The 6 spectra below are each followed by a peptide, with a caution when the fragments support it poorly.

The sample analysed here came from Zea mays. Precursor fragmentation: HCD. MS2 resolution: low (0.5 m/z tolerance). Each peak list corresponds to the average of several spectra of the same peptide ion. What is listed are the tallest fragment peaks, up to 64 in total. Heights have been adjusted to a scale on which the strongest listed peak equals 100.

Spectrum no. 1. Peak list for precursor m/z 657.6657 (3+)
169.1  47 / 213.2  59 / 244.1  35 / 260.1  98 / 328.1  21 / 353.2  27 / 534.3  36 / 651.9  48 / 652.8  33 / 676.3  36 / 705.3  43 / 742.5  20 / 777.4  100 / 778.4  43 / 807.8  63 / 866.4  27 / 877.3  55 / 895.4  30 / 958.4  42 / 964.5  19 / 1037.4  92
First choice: KGPAFGM(ox)PGVHVDGMDVLK - 60%
Fragment ions: 260.1 -> y2, 353.2 -> b7++, 651.9 -> prec-H2O+++, 705.3 -> b7, 777.4 -> y7, 778.4 -> y7 13C, 958.4 -> b10

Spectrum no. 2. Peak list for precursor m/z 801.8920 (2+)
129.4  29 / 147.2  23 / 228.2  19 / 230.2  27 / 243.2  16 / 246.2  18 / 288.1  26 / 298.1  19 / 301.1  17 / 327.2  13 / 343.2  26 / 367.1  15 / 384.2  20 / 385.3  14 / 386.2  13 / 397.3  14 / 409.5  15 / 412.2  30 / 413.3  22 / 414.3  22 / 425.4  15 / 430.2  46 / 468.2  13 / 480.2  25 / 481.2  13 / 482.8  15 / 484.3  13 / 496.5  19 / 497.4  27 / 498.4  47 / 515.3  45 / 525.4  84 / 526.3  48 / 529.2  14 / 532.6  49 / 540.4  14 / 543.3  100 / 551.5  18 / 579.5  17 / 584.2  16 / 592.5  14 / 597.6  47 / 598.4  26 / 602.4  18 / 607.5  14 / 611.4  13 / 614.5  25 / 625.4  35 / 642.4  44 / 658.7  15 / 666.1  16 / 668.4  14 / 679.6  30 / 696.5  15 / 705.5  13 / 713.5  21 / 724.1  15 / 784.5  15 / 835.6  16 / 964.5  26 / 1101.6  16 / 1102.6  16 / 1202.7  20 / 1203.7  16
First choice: GVMLTHESHAMYVK - 99%
Matched intensity: 24% | Order taken from the database: G1-V2, S8-H9, M11-Y12
Fragment ions: 147.2 -> y1, 228.2 -> y2-H2O, 246.2 -> y2, 288.1 -> b3, 409.5 -> y3 or y7-H2O++, 482.8 -> y8++, 484.3 -> b5-H2O, 532.6 -> b10++, 540.4 -> y4, 551.5 -> y9++, 611.4 -> y5, 679.6 -> b12++, 724.1 -> y12++, 835.6 -> y7, 964.5 -> y8, 1101.6 -> y9, 1202.7 -> y10, 1203.7 -> y10 13C

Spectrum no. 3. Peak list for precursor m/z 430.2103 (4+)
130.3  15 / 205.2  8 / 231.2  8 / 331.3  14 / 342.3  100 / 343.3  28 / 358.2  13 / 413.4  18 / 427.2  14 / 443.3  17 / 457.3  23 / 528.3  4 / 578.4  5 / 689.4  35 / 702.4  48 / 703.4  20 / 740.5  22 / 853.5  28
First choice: GFHVTFVNNEFNHR - 90%
Matched intensity: 46% | Order taken from the database: G1-F2, V4-N9, E10-R14
Fragment ions: 205.2 -> b2, 342.3 -> b3, 413.4 -> a4, 702.4 -> y5, 703.4 -> y5 13C

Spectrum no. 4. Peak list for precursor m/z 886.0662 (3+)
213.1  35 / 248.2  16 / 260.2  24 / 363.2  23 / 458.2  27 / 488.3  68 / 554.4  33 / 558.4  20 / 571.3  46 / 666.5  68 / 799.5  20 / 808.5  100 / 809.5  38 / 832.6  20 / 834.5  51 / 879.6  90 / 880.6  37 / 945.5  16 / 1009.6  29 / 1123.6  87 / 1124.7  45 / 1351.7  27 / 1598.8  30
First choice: GC(cam)KPDFQPQSC(cam)DLDEAAALMQFK - 90%
Matched intensity: 57% | Order taken from the database: G1-D5, F6-Q9, S10-C11, D12-L13, D14-E15, L19-K23
Fragment ions: 558.4 -> b5, 666.5 -> y5, 808.5 -> y7, 809.5 -> y7 13C, 879.6 -> y8, 880.6 -> y8 13C, 1123.6 -> y10, 1124.7 -> y10 13C, 1351.7 -> y12, 1598.8 -> y14

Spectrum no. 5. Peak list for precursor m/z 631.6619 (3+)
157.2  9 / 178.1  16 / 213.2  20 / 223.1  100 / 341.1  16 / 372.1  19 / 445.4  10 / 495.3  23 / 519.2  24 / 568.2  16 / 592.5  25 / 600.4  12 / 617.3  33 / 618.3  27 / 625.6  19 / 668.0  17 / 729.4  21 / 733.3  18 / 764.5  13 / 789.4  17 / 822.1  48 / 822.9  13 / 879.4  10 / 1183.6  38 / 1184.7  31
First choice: HIDESKPDQNLGLEAVK - 90%
Matched intensity: 56% | Order taken from the database: H1-I2, S5-K6, P7-N10, L11-G12, L13-K17
Fragment ions: 223.1 -> a2, 495.3 -> b4, 592.5 -> y11++, 625.6 -> prec-H2O+++, 668.0 -> b12++, 729.4 -> y7, 764.5 -> y14++, 822.1 -> y15++, 1183.6 -> y11, 1184.7 -> y11 13C

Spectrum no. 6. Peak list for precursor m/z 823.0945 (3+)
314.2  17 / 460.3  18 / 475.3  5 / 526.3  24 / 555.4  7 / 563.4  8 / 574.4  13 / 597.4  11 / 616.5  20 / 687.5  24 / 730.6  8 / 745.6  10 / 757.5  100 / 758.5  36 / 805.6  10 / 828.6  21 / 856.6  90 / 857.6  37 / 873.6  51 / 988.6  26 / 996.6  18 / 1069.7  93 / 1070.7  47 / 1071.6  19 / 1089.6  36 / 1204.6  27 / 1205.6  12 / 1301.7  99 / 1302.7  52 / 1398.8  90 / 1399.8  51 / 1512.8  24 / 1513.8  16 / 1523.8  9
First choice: HGHGALIAVVNPPDTDAVSAAAVER - 90%
Matched intensity: 86% | Order taken from the database: H1-A5, L6-A8, A17-S19, A20-R25
Fragment ions: 314.2 -> b3-H2O, 460.3 -> b5, 555.4 -> b6-H2O, 616.5 -> y6, 757.5 -> b8, 758.5 -> b8 13C, 828.6 -> a9, 856.6 -> b9, 857.6 -> b9 13C, 873.6 -> y9, 988.6 -> y10, 1069.7 -> b11, 1070.7 -> b11 13C, 1089.6 -> y11, 1204.6 -> y12, 1205.6 -> y12 13C, 1301.7 -> y13, 1302.7 -> y13 13C, 1398.8 -> y14, 1399.8 -> y14 13C, 1512.8 -> y15, 1513.8 -> y15 13C